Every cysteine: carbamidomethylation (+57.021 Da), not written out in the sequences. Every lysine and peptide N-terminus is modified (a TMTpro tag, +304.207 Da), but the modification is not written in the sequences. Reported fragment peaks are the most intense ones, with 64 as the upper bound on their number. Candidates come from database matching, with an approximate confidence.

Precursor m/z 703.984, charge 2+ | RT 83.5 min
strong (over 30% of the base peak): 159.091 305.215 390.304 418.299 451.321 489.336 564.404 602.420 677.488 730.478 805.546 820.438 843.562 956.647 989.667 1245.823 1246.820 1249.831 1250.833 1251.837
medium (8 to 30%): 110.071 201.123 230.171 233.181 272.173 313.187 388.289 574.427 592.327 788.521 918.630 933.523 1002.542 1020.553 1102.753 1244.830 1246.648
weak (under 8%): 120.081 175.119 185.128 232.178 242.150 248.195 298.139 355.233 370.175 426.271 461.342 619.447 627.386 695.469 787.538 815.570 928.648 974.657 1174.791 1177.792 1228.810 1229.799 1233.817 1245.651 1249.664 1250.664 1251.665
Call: LALQIIK
Match confidence: 0.55
Other candidates: LAIQLLK (0.35)
Neutral mass: 1405.953 Da
What each peak is for the first candidate:
ion	m/z
int AL	185.128
int LQ	242.150
cleaved tag	305.215
int ALQ	313.187
int LQI	355.233
a1	390.304
b1	418.299
int ALQI	426.271
y1	451.321
a2	461.342
b2	489.336
y2	564.404
a3	574.427
b3	602.420
y3	677.488
prec-NH3++	695.469
b4	730.478
y4-H2O	787.538
y4-NH3	788.521
y4	805.546
a5	815.570
b5	843.562
y5	918.630
a6	928.648
b6	956.647
y6	989.667

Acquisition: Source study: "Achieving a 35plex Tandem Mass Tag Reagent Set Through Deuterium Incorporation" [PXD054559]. The sample under study is from Homo sapiens. The digesting enzyme was trypsin. Dissociation method: HCD.